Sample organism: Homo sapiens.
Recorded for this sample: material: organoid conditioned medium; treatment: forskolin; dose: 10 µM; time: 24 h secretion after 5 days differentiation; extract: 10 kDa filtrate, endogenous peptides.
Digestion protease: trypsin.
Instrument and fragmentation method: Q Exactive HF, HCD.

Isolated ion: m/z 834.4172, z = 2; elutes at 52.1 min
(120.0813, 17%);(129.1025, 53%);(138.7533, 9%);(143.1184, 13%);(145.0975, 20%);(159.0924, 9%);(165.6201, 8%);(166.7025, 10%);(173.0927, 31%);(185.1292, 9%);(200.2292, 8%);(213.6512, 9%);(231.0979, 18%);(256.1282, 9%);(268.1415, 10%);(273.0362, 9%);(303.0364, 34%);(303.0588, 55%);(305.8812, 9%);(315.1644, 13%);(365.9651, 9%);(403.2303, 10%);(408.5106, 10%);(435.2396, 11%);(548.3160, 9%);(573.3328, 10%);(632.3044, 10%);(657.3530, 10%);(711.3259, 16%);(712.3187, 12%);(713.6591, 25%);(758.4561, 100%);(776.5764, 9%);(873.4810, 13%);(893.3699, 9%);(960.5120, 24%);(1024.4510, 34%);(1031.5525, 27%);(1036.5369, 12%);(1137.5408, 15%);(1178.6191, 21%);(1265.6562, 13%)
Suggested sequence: TATESFASDPILYRP (99%)
Calculated mass: 1666.8203 Da
Precursor mass error: -0.2 ppm
From protein: Pyruvate kinase PKM (PKM, P14618)
Protein positions: 93-107
Protein's organism: Homo sapiens
Neutral mass: 1666.820 Da
Stretches of unproven order: T1-A2, T3-E4, P10-I11, Y13-P15
Fragment assignments:
(120.0813, 17%) F immonium;(129.1025, 53%) none;(138.7533, 9%) none;(143.1184, 13%) none;(145.0975, 20%) a2;(159.0924, 9%) none;(165.6201, 8%) none;(166.7025, 10%) none;(173.0927, 31%) b2;(185.1292, 9%) none;(200.2292, 8%) none;(213.6512, 9%) none;(231.0979, 18%) none;(256.1282, 9%) b3-H2O;(268.1415, 10%) none;(273.0362, 9%) none;(303.0364, 34%) none;(303.0588, 55%) none;(305.8812, 9%) none;(315.1644, 13%) none;(365.9651, 9%) none;(403.2303, 10%) none;(408.5106, 10%) none;(435.2396, 11%) y3;(548.3160, 9%) y4;(573.3328, 10%) none;(632.3044, 10%) none;(657.3530, 10%) none;(711.3259, 16%) none;(712.3187, 12%) none;(713.6591, 25%) none;(758.4561, 100%) y6;(776.5764, 9%) none;(873.4810, 13%) y7;(893.3699, 9%) none;(960.5120, 24%) y8;(1024.4510, 34%) none;(1031.5525, 27%) y9;(1036.5369, 12%) none;(1137.5408, 15%) none;(1178.6191, 21%) y10;(1265.6562, 13%) y11